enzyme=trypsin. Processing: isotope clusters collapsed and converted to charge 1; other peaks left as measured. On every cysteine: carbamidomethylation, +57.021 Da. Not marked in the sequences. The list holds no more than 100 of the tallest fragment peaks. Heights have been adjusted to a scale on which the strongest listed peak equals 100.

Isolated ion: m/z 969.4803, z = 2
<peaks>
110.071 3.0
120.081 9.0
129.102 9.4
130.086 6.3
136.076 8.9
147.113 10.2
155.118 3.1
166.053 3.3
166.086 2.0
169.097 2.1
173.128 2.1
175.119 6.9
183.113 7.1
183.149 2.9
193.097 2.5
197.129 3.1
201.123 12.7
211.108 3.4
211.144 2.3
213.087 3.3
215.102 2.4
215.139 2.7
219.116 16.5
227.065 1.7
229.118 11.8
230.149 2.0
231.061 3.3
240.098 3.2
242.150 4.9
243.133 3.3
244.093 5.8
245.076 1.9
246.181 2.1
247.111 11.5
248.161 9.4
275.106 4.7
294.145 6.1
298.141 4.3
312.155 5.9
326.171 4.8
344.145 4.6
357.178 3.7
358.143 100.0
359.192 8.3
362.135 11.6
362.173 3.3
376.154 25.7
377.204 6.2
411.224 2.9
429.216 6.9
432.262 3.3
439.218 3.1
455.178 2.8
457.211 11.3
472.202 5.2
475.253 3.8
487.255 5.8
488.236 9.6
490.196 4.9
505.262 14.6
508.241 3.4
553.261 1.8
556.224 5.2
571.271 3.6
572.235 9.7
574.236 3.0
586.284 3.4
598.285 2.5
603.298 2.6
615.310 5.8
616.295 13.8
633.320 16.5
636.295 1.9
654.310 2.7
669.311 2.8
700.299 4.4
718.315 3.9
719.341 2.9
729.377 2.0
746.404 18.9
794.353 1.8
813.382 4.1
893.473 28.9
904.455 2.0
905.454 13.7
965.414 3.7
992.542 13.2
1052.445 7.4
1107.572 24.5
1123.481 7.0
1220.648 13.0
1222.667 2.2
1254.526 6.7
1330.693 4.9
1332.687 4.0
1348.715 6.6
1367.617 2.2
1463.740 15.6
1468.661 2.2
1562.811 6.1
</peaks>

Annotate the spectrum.
y(1) (147.113) | y(2) (248.161) | y(3) (377.204) | y(4) (505.262) | y(5) (633.320) | y(6) (746.404) | y(7) (893.473) | y(8) (992.542) | y(9) (1107.572) | y(10) (1220.648) | y(11) (1348.715) | y(12) (1463.740) | y(13) (1562.811) | b(2) (229.118) | b(3) (376.154) | b(6) (718.315) | y(1)-H2O (129.102) | y(1)-NH3 (130.086) | y(2)-H2O (230.149) | y(3)-H2O (359.192) | y(4)-H2O (487.255) | y(4)-NH3 (488.236) | y(5)-H2O (615.310) | y(5)-NH3 (616.295) | y(6)-NH3 (729.377) | y(11)-H2O (1330.693) | b(2)-H2O (211.108) | b(3)-CH4SO (312.155) | b(3)-H2O (358.143) | b(4)-CH4SO (411.224) | b(4)-H2O (457.211) | b(5)-H2O (572.235) | b(6)-CH4SO (654.310) | b(6)-H2O (700.299) | b(7)-H2O (813.382) | a(2) (201.123) | VD internal (215.102) | VM[Oxidation]-CO internal (219.116) | QL internal (242.150) | DQ internal (244.093) | VM[Oxidation] internal (247.111) | DQL internal (357.178) | DVF internal (362.173) | DQLD internal (472.202) | LDVF internal (475.253) | M[Oxidation]VDQ internal (490.196) | F immonium (120.081)

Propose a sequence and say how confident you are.
- EVM[Oxidation]VDQLDVFLQQETK	99%